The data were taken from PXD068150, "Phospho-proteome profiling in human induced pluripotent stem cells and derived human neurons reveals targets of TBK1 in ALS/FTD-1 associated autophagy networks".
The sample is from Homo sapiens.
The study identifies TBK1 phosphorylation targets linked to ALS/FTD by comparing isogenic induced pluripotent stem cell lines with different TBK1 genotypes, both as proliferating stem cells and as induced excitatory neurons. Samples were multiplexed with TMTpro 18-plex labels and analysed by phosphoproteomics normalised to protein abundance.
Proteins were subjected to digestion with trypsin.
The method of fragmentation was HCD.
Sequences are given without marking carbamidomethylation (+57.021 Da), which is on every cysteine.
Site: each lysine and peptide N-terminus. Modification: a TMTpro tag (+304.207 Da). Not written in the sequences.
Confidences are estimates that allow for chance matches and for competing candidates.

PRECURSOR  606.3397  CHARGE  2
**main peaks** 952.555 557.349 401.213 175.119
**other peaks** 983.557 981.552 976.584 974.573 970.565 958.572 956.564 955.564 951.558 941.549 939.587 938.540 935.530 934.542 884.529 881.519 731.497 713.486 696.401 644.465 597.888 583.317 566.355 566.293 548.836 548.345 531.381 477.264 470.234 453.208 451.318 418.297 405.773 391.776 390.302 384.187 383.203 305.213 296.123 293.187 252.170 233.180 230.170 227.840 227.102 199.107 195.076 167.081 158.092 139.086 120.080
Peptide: ILLS[Phospho]PER
Certainty: 95%
Other contenders: none in contention
PTMs: phosphorylation on S4 | Chemical formula: C45[13C]7H92N11[15N]2O17P | Cleavages seen: 5 of 6 | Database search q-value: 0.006 | Protein: DNA-directed RNA polymerase II subunit RPB1 (POLR2A, P24928) | Location: 214-220 | Protein's organism: Homo sapiens | Precursor neutral mass: 1210.665 Da | Order not fixed by the main ion series: P5-E6
Assignments:
557.349	p-H3PO4^2
401.213	y3
175.119	y1
418.297	b1
713.486	b4-H3PO4
531.381	b2
696.401	y6-H3PO4
390.302	a1
305.213	intact tag
384.187	y3-NH3
470.234	y4-H3PO4
158.092	y1-NH3
644.465	b3
939.587	b6-H3PO4
583.317	y5-H3PO4
227.102	int PE
199.107	int PE-CO
383.203	y3-H2O